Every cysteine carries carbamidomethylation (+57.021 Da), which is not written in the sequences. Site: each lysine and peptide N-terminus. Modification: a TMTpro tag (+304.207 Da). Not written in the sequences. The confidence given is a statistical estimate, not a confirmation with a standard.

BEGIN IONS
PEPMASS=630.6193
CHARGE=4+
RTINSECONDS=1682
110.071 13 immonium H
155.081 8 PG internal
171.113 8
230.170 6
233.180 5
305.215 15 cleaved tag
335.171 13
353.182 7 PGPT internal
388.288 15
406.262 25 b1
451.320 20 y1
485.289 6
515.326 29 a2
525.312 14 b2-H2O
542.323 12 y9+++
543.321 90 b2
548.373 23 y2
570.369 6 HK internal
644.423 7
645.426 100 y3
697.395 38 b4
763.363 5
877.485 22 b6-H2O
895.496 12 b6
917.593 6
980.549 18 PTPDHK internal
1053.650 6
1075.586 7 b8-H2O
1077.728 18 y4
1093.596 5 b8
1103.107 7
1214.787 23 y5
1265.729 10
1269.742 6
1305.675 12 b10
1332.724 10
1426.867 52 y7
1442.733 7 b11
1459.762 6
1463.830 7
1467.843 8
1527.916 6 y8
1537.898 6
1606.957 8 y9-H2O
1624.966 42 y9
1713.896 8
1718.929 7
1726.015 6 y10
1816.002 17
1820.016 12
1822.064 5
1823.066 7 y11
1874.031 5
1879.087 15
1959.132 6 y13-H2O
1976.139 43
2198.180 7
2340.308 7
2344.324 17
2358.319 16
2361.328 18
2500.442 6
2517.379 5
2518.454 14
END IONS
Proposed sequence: THPGPTPTPDHKPPK
Certainty: 0.99
Modified residues: only the fixed ones
Formula: C96[13C]21H186N24[15N]6O30
Calculated mass: 2518.4478 Da
Mass error: +0.1 ppm
Protein: SRC kinase signaling inhibitor 1 (Srcin1, Q9QXY2)
Residues: 988-1002
Species: Rattus norvegicus

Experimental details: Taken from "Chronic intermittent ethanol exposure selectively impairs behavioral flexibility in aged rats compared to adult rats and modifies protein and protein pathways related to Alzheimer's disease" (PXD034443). Biological source: Rattus norvegicus. Recorded for this sample: material: hippocampus; time: aged (70 weeks old at start); tmt mix: ethanol gavage and water gavage rats; fraction: 8. Enzyme used for proteolysis: trypsin. The data come from Q Exactive HF.